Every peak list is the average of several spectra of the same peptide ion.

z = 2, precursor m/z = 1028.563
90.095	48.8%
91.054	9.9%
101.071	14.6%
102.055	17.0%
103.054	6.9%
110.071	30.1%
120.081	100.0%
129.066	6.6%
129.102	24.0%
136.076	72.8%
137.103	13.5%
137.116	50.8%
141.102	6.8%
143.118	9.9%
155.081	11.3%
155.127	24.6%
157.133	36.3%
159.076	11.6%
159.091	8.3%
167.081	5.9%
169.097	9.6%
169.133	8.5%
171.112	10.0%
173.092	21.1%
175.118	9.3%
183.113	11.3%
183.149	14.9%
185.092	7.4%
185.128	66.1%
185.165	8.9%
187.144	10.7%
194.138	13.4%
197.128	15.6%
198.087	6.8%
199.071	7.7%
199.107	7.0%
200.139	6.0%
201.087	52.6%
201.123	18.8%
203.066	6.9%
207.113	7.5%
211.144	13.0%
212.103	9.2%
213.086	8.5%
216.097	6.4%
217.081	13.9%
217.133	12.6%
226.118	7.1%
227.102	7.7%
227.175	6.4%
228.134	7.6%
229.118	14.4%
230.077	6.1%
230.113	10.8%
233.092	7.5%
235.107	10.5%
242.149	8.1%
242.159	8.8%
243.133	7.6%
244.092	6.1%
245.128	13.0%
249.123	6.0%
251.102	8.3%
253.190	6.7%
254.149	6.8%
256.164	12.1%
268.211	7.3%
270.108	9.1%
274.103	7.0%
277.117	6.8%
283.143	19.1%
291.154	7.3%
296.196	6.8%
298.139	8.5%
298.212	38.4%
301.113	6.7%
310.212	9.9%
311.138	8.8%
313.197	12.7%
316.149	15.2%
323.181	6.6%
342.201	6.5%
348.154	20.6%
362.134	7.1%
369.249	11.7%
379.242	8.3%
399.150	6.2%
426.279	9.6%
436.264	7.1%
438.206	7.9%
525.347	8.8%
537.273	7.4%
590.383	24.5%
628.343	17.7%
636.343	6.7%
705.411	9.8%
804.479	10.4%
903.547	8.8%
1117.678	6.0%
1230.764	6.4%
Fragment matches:
  102.06 immonium E
  120.08 immonium F
  136.08 immonium Y
  137.12 y1-H2O
  155.13 y1
  173.09 a2
  201.09 b2
  268.21 y2
  298.14 internal SEV-H2O
  316.15 internal SEV
  323.18 internal GK(+8)E
  342.20 internal EVL
  348.15 b3
  379.24 y3-H2O
  436.26 internal GK(+8)EI
  438.21 internal DGK(+8)E
  590.38 y5
  705.41 y6
  804.48 y7
  903.55 y8
  1117.68 y10
  1230.76 y11
Best candidate: AEFYSEVLTIVVDGK(+8)EIK(+8), almost certain, 99%
PTMs: a heavy SILAC label on K15 and a heavy SILAC label on K18
Calculated mass: 2055.1111 Da
Bond coverage: 10 of 17
Source protein: Large ribosomal subunit protein bL25 (rplY, P68919)
Order taken from the database: A1-E2, Y4-V7, T9-I10, G14-E16

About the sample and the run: organism=Escherichia coli. Fragment ions were generated by HCD.